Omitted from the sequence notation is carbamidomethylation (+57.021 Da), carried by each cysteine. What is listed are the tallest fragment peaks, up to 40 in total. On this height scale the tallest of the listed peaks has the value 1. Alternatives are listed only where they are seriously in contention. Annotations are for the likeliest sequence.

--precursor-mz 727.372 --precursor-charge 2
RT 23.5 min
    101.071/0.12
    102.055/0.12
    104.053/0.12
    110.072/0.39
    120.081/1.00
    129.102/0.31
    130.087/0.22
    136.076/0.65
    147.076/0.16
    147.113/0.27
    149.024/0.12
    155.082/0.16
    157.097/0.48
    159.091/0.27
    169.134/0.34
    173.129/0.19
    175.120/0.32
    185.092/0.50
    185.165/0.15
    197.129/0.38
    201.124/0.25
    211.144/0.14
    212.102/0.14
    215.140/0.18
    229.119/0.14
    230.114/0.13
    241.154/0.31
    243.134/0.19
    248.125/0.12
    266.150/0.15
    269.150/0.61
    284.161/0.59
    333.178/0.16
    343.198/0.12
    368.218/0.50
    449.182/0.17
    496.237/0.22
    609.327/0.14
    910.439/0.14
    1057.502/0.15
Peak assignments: 102.055 (immonium E), 120.081 (immonium F), 129.102 (y(1)-H2O), 130.087 (y(1)-NH3), 136.076 (immonium Y), 147.113 (y(1)), 157.097 (a(2)), 159.091 (immonium W), 169.134 (int. PV-CO), 185.092 (b(2)), 197.129 (int. PV), 201.124 (int. DL-CO), 229.119 (int. DL), 266.150 (b(3)-H2O), 284.161 (b(3)), 333.178 (y(3)), 449.182 (int. FWD), 496.237 (y(4)), 609.327 (y(5)), 910.439 (y(7)), 1057.502 (y(8))
Assignment: SPVIFWDLYGEK (prob. 99%)
Modified residues: none | Calculated monoisotopic mass: 1452.7289 Da | Intensity explained: 61% | Precursor neutral mass: 1452.729 Da

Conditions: Protease: trypsin. Instrument = Q Exactive; fragmentation = HCD.